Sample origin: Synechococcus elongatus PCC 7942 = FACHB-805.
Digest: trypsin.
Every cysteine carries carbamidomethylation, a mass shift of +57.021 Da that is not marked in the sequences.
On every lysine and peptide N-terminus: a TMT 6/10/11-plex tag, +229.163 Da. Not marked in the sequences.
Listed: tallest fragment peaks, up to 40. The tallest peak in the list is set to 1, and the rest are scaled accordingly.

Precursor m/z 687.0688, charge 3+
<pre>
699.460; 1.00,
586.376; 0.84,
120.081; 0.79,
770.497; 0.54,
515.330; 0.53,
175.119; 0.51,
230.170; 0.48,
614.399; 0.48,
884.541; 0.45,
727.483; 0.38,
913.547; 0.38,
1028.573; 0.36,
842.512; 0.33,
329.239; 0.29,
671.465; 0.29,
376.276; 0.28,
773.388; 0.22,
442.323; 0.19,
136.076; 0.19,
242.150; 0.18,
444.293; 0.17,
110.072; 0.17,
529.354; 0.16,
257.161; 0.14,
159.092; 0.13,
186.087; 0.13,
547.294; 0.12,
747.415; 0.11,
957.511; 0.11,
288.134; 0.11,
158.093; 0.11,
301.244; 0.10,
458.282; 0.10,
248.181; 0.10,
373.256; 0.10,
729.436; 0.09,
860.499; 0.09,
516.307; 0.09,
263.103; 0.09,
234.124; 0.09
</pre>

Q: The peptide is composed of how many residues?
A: Number of residues: 18.

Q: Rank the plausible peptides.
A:
1. VISGLANFDADLVAAVVR (99%)

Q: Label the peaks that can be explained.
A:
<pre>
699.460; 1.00 b(5),
586.376; 0.84 b(4),
120.081; 0.79 F immonium,
770.497; 0.54 b(6),
515.330; 0.53 y(5),
175.119; 0.51 y(1),
230.170; 0.48 tag ion,
614.399; 0.48 y(6),
884.541; 0.45 b(7),
727.483; 0.38 y(7),
913.547; 0.38 y(9),
1028.573; 0.36 y(10),
842.512; 0.33 y(8),
329.239; 0.29 b(1),
671.465; 0.29 a(5),
376.276; 0.28 unassigned,
773.388; 0.22 unassigned,
442.323; 0.19 b(2),
136.076; 0.19 unassigned,
242.150; 0.18 int. GLA,
444.293; 0.17 y(4),
110.072; 0.17 unassigned,
529.354; 0.16 b(3),
257.161; 0.14 y(2)-NH3,
159.092; 0.13 unassigned,
186.087; 0.13 int. AN,
547.294; 0.12 unassigned,
747.415; 0.11 unassigned,
957.511; 0.11 unassigned,
288.134; 0.11 unassigned,
158.093; 0.11 y(1)-NH3,
301.244; 0.10 a(1),
458.282; 0.10 unassigned,
248.181; 0.10 unassigned,
373.256; 0.10 y(3),
729.436; 0.09 unassigned,
860.499; 0.09 unassigned,
516.307; 0.09 unassigned,
263.103; 0.09 int. FD,
234.124; 0.09 unassigned
</pre>

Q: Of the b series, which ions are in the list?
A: b1, b2, b3, b4, b5, b6 and b7.

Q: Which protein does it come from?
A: DUF561 domain-containing protein (Synpcc7942_1137, Q31P52), residues 19 to 36.

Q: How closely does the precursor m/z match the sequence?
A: The m/z should be 687.0632 in theory, so the error is +8.2 ppm.